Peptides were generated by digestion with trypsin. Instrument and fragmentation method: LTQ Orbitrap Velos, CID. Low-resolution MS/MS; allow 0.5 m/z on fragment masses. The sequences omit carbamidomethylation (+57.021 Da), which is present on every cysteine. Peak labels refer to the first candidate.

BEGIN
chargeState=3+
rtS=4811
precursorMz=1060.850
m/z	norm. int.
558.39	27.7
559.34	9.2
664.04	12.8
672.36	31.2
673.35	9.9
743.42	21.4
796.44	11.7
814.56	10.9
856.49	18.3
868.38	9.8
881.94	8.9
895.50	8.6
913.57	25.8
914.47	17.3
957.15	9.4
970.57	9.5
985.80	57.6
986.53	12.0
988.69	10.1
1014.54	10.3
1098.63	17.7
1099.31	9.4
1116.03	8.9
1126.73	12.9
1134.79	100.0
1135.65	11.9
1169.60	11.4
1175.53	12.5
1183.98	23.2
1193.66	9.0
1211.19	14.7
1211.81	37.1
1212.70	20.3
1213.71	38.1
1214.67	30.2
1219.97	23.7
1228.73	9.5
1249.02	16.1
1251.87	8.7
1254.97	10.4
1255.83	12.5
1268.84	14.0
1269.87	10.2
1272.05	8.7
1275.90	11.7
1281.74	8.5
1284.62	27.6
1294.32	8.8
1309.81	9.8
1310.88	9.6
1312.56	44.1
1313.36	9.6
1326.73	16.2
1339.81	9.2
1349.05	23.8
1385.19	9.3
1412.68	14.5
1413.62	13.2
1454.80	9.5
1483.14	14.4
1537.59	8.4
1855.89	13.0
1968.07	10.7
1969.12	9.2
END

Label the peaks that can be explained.
558.39 is y5 | 559.34 is y5 M+1 | 672.36 is y6 | 673.35 is y6 M+1 | 743.42 is y7 | 796.44 is b8-H2O | 814.56 is b8 | 856.49 is y8 | 895.50 is b9-H2O | 913.57 is b9 | 914.47 is b9 M+1 | 957.15 is y19^2 | 970.57 is b10 | 985.80 is y20^2 or y9 | 1098.63 is b11 or b23^2 | 1134.79 is y23^2 | 1193.66 is b12-H2O | 1211.81 is b12 | 1212.70 is b12 M+1 | 1213.71 is y12 | 1214.67 is y12 M+1 | 1219.97 is b25^2 | 1249.02 is y25^2 | 1268.84 is b13 | 1269.87 is b13 M+1 | 1309.81 is y13-NH3 | 1310.88 is y13-NH3 M+1 | 1312.56 is b27^2 | 1326.73 is y13 | 1349.05 is y27^2 | 1454.80 is b15 | 1855.89 is y18 | 1968.07 is b20 | 1969.12 is b20 M+1

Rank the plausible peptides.
VNATVEAEVGQIGGEEDGVIGNGEIANPENAK [almost certain]

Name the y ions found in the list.
y5, y6, y7, y8, y12, y13, y18, y19, y23, y25 and y27.